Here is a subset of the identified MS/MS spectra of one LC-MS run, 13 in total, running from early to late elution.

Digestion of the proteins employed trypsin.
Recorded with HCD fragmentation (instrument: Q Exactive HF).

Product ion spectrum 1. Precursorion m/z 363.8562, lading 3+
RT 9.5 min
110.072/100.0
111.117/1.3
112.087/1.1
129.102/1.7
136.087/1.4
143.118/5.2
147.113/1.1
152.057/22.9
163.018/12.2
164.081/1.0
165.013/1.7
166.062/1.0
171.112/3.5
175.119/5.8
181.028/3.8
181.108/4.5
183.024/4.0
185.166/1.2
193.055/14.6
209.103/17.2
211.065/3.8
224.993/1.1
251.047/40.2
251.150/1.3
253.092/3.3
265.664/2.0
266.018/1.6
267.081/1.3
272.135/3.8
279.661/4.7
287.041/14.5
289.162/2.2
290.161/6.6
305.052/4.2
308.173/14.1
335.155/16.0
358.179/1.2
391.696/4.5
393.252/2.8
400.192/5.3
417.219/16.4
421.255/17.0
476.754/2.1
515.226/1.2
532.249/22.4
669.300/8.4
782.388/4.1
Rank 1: HAVLHDQNR
Assignment confidence: 0.99
Theoretical neutral mass: 1088.5475 Da
Assignments: {"y1 +R": 175.12, "y2 +N": 289.16, "y3 +Q": 417.22, "y4 +D": 532.25, "y5 +H": 669.30, "y5(2+)": 335.16, "y6 +L": 782.39, "y6(2+)": 391.70, "y8(2+) +AV": 476.75, "b2 +HA": 209.10, "b3 +V": 308.17, "b4 +L": 421.26, "b5(2+) +H": 279.66, "y2-NH3": 272.14, "y3-NH3": 400.19, "y4-NH3": 515.23, "b3-H2O": 290.16, "a2": 181.11, "p-NH3(3+)": 358.18, "int. AV-CO": 143.12, "int. AV": 171.11, "int. LH": 251.15, "int. HD": 253.09, "immonium H": 110.07, "immonium R-NH3": 112.09}

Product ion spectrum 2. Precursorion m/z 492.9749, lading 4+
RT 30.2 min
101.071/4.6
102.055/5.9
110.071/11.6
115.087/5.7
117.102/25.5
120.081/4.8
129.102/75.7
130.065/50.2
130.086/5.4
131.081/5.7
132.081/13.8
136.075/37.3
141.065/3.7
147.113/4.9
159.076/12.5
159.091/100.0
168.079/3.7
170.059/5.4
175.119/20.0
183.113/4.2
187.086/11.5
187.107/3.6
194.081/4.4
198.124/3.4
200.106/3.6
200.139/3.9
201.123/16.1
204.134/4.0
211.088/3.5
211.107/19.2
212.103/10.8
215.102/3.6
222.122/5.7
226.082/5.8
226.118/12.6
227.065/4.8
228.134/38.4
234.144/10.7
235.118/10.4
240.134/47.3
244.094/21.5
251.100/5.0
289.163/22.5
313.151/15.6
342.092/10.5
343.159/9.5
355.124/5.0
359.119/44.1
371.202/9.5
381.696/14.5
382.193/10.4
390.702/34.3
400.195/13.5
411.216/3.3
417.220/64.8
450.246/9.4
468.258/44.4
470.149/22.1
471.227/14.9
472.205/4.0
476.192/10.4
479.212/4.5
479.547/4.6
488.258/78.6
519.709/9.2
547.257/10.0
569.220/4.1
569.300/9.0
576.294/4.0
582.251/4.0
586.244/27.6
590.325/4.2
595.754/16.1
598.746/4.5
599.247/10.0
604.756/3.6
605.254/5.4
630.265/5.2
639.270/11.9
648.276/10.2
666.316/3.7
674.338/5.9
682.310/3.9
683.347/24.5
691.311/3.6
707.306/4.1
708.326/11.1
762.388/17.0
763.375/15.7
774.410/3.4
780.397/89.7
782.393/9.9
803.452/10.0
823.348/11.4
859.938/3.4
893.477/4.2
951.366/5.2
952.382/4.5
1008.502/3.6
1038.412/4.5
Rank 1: EKPQASGHDEESWAQNR
Assignment confidence: 0.90
Theoretical neutral mass: 1967.8722 Da
Assignments: {"y1 +R": 175.12, "y2 +N": 289.16, "y3 +Q": 417.22, "y4 +A": 488.26, "y5 +W": 674.34, "b11(2+)": 604.76, "b12(2+) +S": 648.28, "y3-NH3": 400.20, "y4-NH3": 471.23, "b2-H2O": 240.13, "b11-H2O(2+)": 595.75, "b12-H2O(2+)": 639.27, "a1": 102.06, "immonium Q": 101.07, "immonium H": 110.07, "immonium W": 159.09, "b11(2+)+i": 605.25}

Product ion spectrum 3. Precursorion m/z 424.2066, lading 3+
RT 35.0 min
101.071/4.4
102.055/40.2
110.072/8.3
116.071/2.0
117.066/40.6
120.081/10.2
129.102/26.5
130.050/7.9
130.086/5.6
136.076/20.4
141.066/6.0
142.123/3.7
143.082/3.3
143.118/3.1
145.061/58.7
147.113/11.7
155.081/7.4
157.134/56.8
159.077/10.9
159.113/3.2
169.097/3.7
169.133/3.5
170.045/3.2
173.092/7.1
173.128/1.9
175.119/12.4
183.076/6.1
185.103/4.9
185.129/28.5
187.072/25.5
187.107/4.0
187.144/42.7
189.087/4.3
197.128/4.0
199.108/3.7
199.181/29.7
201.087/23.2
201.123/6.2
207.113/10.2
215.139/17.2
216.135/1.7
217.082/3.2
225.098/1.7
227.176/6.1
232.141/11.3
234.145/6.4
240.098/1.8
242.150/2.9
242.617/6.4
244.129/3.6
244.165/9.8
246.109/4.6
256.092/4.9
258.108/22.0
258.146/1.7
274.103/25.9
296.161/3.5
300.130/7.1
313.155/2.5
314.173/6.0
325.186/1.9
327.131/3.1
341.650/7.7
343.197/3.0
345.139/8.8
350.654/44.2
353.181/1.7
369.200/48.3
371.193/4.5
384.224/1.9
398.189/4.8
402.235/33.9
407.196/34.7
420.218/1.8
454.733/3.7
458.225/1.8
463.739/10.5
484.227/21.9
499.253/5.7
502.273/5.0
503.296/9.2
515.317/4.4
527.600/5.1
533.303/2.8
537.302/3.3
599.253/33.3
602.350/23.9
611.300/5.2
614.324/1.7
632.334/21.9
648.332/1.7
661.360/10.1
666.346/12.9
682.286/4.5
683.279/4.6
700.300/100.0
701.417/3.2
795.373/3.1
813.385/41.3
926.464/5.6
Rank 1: SGEALITDDHGR
Assignment confidence: 0.99
Theoretical neutral mass: 1269.5949 Da
Assignments: {"y1 +R": 175.12, "y2 +G": 232.14, "y3 +H": 369.20, "y3(2+)": 185.10, "y4 +D": 484.23, "y4(2+)": 242.62, "y5 +D": 599.25, "y5(2+)": 300.13, "y6 +T": 700.30, "y6(2+)": 350.65, "y7 +I": 813.39, "y7(2+)": 407.20, "y8 +L": 926.46, "y8(2+)": 463.74, "y9(2+) +A": 499.25, "b2 +SG": 145.06, "b3 +E": 274.10, "b4 +A": 345.14, "b5 +L": 458.23, "y6-H2O": 682.29, "y6-NH3": 683.28, "y6-H2O(2+)": 341.65, "y7-H2O": 795.37, "y7-H2O(2+)": 398.19, "y8-H2O(2+)": 454.73, "b3-H2O": 256.09, "b4-H2O": 327.13, "a2": 117.07, "a3": 246.11, "int. AL-CO": 157.13, "int. GE-CO": 159.08, "int. EA-CO": 173.09, "int. EA-H2O": 183.08, "int. AL": 185.13, "int. GE": 187.07, "int. IT-CO": 187.14, "int. TD-CO": 189.09, "int. IT-H2O": 197.13, "int. LI-CO": 199.18, "int. EA": 201.09, "int. IT": 215.14, "int. TD": 217.08, "int. LI": 227.18, "int. GEA-H2O": 240.10, "int. GEA": 258.11, "int. EAL-H2O": 296.16, "int. EAL": 314.17, "int. GEAL": 371.19, "immonium E": 102.06, "immonium H": 110.07}

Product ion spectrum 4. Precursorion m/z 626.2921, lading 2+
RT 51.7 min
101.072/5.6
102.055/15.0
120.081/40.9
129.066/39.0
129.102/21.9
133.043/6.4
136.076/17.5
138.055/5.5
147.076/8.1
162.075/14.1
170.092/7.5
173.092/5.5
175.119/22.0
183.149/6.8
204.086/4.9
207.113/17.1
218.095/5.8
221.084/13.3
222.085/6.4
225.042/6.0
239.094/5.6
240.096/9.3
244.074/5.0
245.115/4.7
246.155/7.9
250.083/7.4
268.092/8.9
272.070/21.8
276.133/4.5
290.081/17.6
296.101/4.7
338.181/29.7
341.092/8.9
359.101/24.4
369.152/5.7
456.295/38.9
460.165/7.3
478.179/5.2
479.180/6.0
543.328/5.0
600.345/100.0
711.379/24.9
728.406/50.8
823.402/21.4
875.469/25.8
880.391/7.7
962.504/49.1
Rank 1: EC[Carbamidomethyl]SFQGSPIAR
Assignment confidence: 0.99
Theoretical neutral mass: 1250.5714 Da
Assignments: {"y1 +R": 175.12, "y2 +A": 246.16, "y4 +PI": 456.30, "y5 +S": 543.33, "y6 +G": 600.35, "y7 +Q": 728.41, "y8 +F": 875.47, "y9 +S": 962.50, "b2 +EC[Carbamidomethyl]": 290.08, "y7-NH3": 711.38, "b2-H2O": 272.07, "b3-H2O": 359.10, "a1": 102.06, "int. FQ": 276.13, "immonium Q": 101.07, "immonium F": 120.08, "immonium C(cam)": 133.04}

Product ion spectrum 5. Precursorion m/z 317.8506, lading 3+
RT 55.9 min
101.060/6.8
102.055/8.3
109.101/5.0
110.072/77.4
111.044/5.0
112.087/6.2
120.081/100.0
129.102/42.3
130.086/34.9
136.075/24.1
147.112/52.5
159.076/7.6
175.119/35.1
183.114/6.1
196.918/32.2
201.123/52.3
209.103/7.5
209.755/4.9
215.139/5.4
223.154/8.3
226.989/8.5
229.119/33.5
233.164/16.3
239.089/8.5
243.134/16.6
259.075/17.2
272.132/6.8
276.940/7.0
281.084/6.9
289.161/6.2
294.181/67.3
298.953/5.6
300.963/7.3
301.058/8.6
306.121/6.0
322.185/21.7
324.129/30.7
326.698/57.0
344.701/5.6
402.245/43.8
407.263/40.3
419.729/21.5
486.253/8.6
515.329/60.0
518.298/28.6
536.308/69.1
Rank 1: IDAHLLNR
Assignment confidence: 0.99
Theoretical neutral mass: 950.5298 Da
Assignments: {"y1 +R": 175.12, "y2 +N": 289.16, "y3 +L": 402.25, "y4 +L": 515.33, "y5(2+) +H": 326.70, "y7(2+) +DA": 419.73, "b2 +ID": 229.12, "y2-NH3": 272.13, "a2": 201.12, "int. AHL": 322.19, "int. DAH": 324.13, "immonium H": 110.07, "immonium R-NH3": 112.09}

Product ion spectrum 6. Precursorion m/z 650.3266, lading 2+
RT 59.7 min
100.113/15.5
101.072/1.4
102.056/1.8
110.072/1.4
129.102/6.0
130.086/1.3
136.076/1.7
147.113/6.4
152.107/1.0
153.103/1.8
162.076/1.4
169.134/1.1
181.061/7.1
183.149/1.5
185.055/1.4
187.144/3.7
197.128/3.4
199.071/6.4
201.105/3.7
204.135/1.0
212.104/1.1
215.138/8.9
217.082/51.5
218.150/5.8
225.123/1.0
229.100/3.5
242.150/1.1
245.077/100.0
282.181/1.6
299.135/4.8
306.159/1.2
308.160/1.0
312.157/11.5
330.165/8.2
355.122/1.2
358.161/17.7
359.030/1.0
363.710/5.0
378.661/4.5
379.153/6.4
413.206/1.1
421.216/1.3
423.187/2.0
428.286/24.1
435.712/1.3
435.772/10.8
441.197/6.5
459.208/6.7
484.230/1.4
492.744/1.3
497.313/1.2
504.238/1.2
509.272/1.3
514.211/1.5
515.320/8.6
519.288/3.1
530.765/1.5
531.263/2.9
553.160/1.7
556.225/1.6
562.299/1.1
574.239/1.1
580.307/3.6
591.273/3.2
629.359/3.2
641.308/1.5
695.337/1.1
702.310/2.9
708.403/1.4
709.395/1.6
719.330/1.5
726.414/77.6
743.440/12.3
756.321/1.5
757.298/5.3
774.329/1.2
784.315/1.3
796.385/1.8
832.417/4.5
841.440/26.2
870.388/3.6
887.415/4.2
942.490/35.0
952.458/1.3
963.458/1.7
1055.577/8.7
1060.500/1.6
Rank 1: DELTDPNSPLAK
Assignment confidence: 0.99
Theoretical neutral mass: 1298.6354 Da
Assignments: {"y1 +K": 147.11, "y2 +A": 218.15, "y4 +PL": 428.29, "y5 +S": 515.32, "y6 +N": 629.36, "y7 +P": 726.41, "y7(2+)": 363.71, "y8 +D": 841.44, "y9 +T": 942.49, "y10 +L": 1055.58, "b2 +DE": 245.08, "b3 +L": 358.16, "b4 +T": 459.21, "b5 +D": 574.24, "y1-H2O": 129.10, "y1-NH3": 130.09, "y5-H2O": 497.31, "y7-H2O": 708.40, "y7-NH3": 709.40, "y10-H2O(2+)": 519.29, "b4-H2O": 441.20, "b5-H2O": 556.23, "a2": 217.08, "a3": 330.17, "int. LT-CO": 187.14, "int. LT-H2O": 197.13, "int. PN": 212.10, "int. LT": 215.14, "int. PLA": 282.18, "int. PNS": 299.14, "int. PNSPL": 509.27, "int. PNSPLA": 580.31, "immonium E": 102.06}

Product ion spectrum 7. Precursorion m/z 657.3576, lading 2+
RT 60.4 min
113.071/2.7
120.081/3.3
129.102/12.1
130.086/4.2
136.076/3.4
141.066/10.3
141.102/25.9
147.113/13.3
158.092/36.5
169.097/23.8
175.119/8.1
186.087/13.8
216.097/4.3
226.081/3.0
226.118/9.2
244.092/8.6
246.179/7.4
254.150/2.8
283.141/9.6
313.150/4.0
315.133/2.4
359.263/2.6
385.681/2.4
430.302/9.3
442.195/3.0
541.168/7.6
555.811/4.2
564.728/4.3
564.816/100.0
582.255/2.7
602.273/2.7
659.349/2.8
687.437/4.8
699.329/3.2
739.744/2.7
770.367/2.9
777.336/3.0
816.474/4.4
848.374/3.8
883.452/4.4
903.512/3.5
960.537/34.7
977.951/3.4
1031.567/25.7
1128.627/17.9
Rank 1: NAPAGSESAVALVK
Assignment confidence: 0.99
Theoretical neutral mass: 1312.6987 Da
Assignments: {"y1 +K": 147.11, "y2 +V": 246.18, "y3 +L": 359.26, "y4 +A": 430.30, "y7 +SAV": 687.44, "y8 +E": 816.47, "y9 +S": 903.51, "y10 +G": 960.54, "y11 +A": 1031.57, "y12 +P": 1128.63, "y12(2+)": 564.82, "b2 +NA": 186.09, "b3 +P": 283.14, "y1-H2O": 129.10, "y1-NH3": 130.09, "y12-H2O(2+)": 555.81, "a2": 158.09, "int. AP-CO": 141.10, "int. AP": 169.10, "int. AGS": 216.10, "int. PAG": 226.12, "int. PAGS": 313.15, "int. PAGSE": 442.20}

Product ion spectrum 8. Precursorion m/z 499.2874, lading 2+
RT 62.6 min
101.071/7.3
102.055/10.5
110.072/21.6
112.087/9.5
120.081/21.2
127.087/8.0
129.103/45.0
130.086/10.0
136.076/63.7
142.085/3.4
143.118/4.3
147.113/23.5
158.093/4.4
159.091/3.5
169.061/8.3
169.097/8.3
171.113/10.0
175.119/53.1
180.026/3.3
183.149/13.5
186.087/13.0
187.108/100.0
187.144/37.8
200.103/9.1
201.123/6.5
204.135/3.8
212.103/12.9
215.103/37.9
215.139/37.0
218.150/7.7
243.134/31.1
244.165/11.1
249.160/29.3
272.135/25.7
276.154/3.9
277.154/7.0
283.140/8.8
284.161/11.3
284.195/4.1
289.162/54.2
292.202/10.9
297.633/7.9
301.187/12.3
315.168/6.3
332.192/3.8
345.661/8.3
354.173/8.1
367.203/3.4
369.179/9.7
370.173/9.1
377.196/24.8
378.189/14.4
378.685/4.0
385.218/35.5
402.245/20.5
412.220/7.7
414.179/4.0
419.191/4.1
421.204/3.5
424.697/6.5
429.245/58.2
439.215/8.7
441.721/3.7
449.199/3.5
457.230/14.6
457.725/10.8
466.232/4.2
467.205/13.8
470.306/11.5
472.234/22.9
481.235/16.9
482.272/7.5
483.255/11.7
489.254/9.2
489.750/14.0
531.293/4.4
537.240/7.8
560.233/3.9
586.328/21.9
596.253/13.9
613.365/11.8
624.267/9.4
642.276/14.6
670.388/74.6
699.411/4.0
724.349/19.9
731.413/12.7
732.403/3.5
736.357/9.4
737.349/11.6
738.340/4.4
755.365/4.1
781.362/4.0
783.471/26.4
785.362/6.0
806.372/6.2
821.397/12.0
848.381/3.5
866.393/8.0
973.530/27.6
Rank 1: DVIGLAPNAK
Assignment confidence: 0.99
Theoretical neutral mass: 996.5604 Da
Assignments: {"y1 +K": 147.11, "y2 +A": 218.15, "y3 +N": 332.19, "y4 +P": 429.25, "y6 +LA": 613.37, "y7 +G": 670.39, "y8 +I": 783.47, "b2 +DV": 215.10, "y1-H2O": 129.10, "y1-NH3": 130.09, "y2-NH3": 201.12, "y3-NH3": 315.17, "y4-NH3": 412.22, "y5-NH3": 483.26, "a2": 187.11, "int. APN": 283.14, "int. IGL": 284.20}

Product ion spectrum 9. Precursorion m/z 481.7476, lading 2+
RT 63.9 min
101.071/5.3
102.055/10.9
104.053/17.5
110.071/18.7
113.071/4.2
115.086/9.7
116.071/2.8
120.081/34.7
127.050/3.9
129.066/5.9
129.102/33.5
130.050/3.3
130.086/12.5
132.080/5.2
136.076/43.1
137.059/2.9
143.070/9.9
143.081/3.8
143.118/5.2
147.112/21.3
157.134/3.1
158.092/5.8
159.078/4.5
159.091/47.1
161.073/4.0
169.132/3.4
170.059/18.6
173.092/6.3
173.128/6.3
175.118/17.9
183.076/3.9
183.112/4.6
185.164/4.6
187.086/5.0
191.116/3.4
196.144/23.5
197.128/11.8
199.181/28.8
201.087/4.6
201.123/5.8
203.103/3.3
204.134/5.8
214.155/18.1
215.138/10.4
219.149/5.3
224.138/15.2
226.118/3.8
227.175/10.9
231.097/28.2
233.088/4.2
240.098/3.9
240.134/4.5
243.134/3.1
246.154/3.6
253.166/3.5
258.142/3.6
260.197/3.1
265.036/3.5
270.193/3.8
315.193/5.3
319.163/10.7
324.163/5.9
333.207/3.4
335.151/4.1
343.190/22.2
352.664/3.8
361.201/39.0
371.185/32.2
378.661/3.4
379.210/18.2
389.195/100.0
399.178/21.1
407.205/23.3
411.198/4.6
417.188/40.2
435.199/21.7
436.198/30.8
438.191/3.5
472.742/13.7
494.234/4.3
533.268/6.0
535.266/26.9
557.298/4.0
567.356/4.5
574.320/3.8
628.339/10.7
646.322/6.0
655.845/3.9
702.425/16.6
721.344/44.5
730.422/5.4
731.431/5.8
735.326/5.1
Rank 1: QLWVTC[Carbamidomethyl]R
Assignment confidence: 0.95
Theoretical neutral mass: 961.4804 Da
Assignments: {"y1 +R": 175.12, "y2 +C[Carbamidomethyl]": 335.15, "y3 +T": 436.20, "y4 +V": 535.27, "y5 +W": 721.34, "b5": 628.34, "y1-NH3": 158.09, "y5-NH3(2+)": 352.66, "b2-H2O": 224.14, "b3-NH3": 411.20, "a1": 101.07, "a2": 214.16, "p-H2O(2+)": 472.74, "immonium W": 159.09}

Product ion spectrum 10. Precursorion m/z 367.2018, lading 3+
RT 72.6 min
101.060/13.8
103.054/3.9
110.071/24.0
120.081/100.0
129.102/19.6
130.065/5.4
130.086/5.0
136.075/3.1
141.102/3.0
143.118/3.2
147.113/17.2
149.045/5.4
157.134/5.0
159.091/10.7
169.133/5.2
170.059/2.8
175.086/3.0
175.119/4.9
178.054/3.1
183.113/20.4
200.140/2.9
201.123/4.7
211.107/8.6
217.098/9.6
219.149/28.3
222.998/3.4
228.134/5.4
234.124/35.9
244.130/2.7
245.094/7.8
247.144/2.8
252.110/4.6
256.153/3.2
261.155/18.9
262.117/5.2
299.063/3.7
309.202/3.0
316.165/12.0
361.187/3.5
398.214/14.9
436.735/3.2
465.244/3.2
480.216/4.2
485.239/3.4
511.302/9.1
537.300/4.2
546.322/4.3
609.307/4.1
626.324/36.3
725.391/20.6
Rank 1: LNFVDLHNK
Assignment confidence: 0.99
Theoretical neutral mass: 1098.5822 Da
Assignments: {"y1 +K": 147.11, "y2 +N": 261.16, "y3 +H": 398.21, "y4 +L": 511.30, "y4(2+)": 256.15, "y5 +D": 626.32, "y6 +V": 725.39, "y7(2+) +F": 436.74, "b2 +LN": 228.13, "y1-H2O": 129.10, "y1-NH3": 130.09, "y2-NH3": 244.13, "y8-NH3(2+)": 485.24, "b2-NH3": 211.11, "a2": 200.14, "int. FV-CO": 219.15, "int. NF-CO": 234.12, "int. FV": 247.14, "int. HN": 252.11, "int. NF": 262.12, "int. NFV": 361.19, "int. VDLH": 465.24, "int. DLHN": 480.22, "immonium H": 110.07, "immonium F": 120.08}

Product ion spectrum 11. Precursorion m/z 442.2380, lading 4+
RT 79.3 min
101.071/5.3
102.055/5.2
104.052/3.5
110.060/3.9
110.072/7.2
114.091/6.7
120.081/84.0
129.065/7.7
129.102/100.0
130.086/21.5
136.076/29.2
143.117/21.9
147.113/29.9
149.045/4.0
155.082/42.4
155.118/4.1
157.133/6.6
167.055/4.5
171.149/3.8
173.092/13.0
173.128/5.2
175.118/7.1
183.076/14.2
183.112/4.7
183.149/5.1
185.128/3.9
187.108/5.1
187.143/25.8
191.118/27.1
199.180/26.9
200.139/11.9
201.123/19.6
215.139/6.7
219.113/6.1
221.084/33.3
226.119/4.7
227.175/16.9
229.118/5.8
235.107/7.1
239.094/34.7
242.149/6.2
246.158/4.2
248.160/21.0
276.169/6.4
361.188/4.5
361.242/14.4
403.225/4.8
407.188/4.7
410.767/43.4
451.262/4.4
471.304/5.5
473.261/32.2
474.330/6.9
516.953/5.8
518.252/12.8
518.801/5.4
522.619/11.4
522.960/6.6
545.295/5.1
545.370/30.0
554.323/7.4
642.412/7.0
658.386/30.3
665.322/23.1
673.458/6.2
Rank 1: EATNDKATDFKAILTK
Assignment confidence: 0.99
Theoretical neutral mass: 1764.9258 Da
Assignments: {"y1 +K": 147.11, "y2 +T": 248.16, "y3 +L": 361.24, "y4 +I": 474.33, "y5 +A": 545.37, "y6 +K": 673.46, "y7(2+) +F": 410.77, "y9(2+) +TD": 518.80, "y10(2+) +A": 554.32, "y14(3+)": 522.62, "y1-H2O": 129.10, "y1-NH3": 130.09, "b2-H2O": 183.08, "b8-H2O(2+)": 407.19, "a1": 102.06, "a2": 173.09, "immonium F": 120.08}

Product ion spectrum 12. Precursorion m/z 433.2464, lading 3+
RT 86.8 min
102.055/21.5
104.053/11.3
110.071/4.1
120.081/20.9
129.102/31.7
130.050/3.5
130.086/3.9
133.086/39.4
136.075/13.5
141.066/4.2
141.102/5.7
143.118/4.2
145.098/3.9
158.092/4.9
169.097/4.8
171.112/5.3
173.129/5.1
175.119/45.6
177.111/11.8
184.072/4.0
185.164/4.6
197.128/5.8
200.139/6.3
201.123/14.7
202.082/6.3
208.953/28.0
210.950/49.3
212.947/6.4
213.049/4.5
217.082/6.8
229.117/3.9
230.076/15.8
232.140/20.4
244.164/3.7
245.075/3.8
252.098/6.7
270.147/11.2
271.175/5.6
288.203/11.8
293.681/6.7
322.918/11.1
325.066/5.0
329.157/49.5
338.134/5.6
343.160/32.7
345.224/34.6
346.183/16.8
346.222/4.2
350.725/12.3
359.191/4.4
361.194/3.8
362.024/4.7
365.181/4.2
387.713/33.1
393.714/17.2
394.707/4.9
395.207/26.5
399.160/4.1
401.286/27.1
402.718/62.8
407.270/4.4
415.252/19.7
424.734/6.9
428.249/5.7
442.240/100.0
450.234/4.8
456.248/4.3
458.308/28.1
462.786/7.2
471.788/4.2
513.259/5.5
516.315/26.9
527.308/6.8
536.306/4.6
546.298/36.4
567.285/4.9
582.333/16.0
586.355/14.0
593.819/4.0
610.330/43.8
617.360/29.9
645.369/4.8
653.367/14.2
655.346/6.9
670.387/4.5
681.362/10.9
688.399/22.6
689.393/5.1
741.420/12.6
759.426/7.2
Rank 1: RGDLPAATDILR
Assignment confidence: 0.99
Theoretical neutral mass: 1296.7150 Da
Assignments: {"y1 +R": 175.12, "y2 +L": 288.20, "y3 +I": 401.29, "y4 +D": 516.32, "y5 +T": 617.36, "y6 +A": 688.40, "y7 +A": 759.43, "b3 +RGD": 329.16, "b4 +L": 442.24, "b5(2+) +P": 270.15, "b6 +A": 610.33, "b7 +A": 681.36, "y1-NH3": 158.09, "y2-NH3": 271.18, "y6-H2O": 670.39, "y7-H2O": 741.42, "a6": 582.33, "a7": 653.37}
Further peaks fit a co-eluting peptide: NDIVAAAVLSGNR (3+, m/z 433.91): b2 230.08, b3 343.16, y3 346.18, y5 546.30, y6 645.37

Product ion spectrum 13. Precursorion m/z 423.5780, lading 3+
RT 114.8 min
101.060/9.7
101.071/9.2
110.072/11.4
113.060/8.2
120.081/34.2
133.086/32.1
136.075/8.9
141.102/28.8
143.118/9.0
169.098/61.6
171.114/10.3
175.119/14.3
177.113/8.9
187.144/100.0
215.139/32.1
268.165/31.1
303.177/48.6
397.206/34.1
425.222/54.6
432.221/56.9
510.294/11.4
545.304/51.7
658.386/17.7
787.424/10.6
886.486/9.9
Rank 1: TLPAVEILEQR
Assignment confidence: 0.99
Theoretical neutral mass: 1267.7136 Da
Assignments: {"y1 +R": 175.12, "y2 +Q": 303.18, "y3 +E": 432.22, "y4 +L": 545.30, "y5 +I": 658.39, "y6 +E": 787.42, "b2 +TL": 215.14, "a2": 187.14, "int. PA-CO": 141.10, "int. AV-CO": 143.12, "int. PA": 169.10, "int. AV": 171.11, "int. PAV": 268.17, "int. PAVE": 397.21, "int. PAVEI": 510.29, "immonium Q": 101.07}